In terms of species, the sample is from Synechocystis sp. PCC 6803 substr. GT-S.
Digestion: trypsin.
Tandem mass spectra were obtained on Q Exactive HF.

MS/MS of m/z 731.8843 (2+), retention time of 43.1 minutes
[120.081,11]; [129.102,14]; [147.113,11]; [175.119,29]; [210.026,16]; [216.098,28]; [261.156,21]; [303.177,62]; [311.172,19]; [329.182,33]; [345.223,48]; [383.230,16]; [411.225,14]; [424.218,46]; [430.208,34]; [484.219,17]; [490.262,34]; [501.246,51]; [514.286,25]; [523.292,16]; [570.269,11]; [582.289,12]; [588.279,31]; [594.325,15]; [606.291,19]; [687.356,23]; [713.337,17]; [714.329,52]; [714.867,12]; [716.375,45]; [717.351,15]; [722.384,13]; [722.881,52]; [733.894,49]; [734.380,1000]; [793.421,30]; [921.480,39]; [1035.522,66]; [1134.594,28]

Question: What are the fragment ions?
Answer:
- y1+, 147.113
- y2+, 261.156
- y3+, 424.218
- y4+, 523.292
- y5+, 594.325
- y6+, 722.384
- y7+, 793.421
- y9+, 921.480
- y10+, 1035.522
- y11+, 1134.594
- b2+, 216.098
- b3+, 329.182
- y1-H2O+, 129.102
- b3-H2O+, 311.172
- b4-NH3+, 411.225
- b6-NH3+, 582.289
- precursor-H2O++, 722.881

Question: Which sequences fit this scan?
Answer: QSLVNGAAQAVYNK
Probability: 99%

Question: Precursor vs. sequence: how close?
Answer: The m/z calculates to 731.8861, so the error is -2.4 ppm.

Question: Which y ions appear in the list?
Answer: y1, y2, y3, y4, y5, y6, y7, y9, y10 and y11.